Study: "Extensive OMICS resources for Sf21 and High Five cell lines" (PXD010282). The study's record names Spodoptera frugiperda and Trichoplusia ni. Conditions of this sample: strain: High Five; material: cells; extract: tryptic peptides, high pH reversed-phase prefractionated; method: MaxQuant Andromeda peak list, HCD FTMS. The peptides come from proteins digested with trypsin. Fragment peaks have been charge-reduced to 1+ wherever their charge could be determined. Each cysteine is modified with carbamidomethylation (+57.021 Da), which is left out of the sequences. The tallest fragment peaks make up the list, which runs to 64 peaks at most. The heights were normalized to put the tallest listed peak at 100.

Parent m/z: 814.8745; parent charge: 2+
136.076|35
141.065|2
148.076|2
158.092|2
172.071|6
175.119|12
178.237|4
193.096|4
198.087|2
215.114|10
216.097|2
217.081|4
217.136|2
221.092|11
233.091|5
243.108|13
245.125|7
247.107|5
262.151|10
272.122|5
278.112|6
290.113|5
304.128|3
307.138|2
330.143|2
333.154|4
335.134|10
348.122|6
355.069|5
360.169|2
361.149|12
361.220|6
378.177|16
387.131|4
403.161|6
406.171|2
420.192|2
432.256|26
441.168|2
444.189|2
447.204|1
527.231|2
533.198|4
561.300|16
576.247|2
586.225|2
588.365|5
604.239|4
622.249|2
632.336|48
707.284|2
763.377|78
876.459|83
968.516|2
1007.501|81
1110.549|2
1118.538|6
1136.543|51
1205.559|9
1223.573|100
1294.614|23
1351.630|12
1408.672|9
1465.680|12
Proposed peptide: YGGGASEMLMAEAVSR
Confidence: 0.99
Mass error: +0.6 ppm | Intensity explained: 88% | Bonds covered: 15 of 15 | Precursor neutral mass: 1627.734 Da | Order not shown by the fragments: none
Matched peaks: 1223.573 -> y11 | 876.459 -> y8 | 1007.501 -> y9 | 763.377 -> y7 | 1136.543 -> y10 | 632.336 -> y6 | 136.076 -> immonium Y | 432.256 -> y4 | 1294.614 -> y12 | 561.300 -> y5 | 378.177 -> a5 | 243.108 -> int. GGGA | 1465.680 -> y15 | 175.119 -> y1 | 1351.630 -> y13 | 221.092 -> b2 | 262.151 -> y2 | 335.134 -> b4 | 1408.672 -> y14 | 1205.559 -> y11-H2O | 245.125 -> y2-NH3 | 361.220 -> y3 | 1118.538 -> y10-H2O | 172.071 -> int. GGG | 348.122 -> int. SEM | 278.112 -> b3 | 272.122 -> int. AEA | 193.096 -> a2 | 604.239 -> b7-H2O | 217.081 -> int. SE | 406.171 -> b5 | 158.092 -> y1-NH3 | 307.138 -> a4 | 198.087 -> int. GAS-H2O | 216.097 -> int. GAS | 622.249 -> b7